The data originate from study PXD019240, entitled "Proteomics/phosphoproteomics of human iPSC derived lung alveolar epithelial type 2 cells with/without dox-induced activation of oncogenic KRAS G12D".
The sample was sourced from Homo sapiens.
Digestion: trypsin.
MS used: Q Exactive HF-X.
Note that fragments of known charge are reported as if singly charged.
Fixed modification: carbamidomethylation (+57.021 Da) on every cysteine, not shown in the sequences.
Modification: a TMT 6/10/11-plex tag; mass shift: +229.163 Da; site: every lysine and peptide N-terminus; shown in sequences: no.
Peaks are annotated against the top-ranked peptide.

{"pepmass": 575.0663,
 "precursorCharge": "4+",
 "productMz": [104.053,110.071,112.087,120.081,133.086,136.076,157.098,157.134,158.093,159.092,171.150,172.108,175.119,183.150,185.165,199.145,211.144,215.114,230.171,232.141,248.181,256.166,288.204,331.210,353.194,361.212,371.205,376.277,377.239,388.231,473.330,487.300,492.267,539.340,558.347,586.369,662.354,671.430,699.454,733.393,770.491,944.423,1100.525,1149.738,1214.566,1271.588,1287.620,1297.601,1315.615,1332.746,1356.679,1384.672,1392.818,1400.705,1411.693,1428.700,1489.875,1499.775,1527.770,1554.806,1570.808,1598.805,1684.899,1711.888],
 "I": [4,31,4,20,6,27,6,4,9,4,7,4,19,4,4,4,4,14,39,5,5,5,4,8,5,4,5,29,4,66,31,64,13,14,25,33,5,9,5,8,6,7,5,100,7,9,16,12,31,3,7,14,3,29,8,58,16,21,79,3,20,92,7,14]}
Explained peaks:
  175.119 y1 +R
  232.141 y2 +G
  331.210 y3 +V
  388.231 y4 +G
  487.300 y5 +V
  586.369 y6 +V
  699.454 y7 +I
  770.491 y8 +A
  377.239 b1 +F
  492.267 b2 +D
  944.423 b6
  1100.525 b7 +R
  1214.566 b8 +N
  1315.615 b9 +T
  1428.700 b10 +L
  1527.770 b11 +V
  1598.805 b12 +A
  1711.888 b13 +I
  158.093 y1-NH3
  215.114 y2-NH3
  371.205 y4-NH3
  1297.601 b9-H2O
  1287.620 a9
  1400.705 a10
  1499.775 a11
  1570.808 a12
  157.098 int(VG)
  171.150 int(VV-CO)
  199.145 int(VV)
  256.166 int(VVG)
  112.087 imm R-NH3
  120.081 imm F
  136.076 imm Y
  230.171 whole tag
Possible sequences: {"FDSSYDRNTLVAIVVGVGR": "99%"}
Formula: C99[13C]4H166N27[15N]O31 | Calculated mass: 2296.2378 Da | Share of listed intensity explained: 67% | Cleavages seen: 15 of 18 | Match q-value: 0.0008 | Source protein: Peptidyl-prolyl cis-trans isomerase FKBP10 (FKBP10, Q96AY3) | Location: 79-97 | Species: Homo sapiens | Order not fixed by the main ion series: S3-D6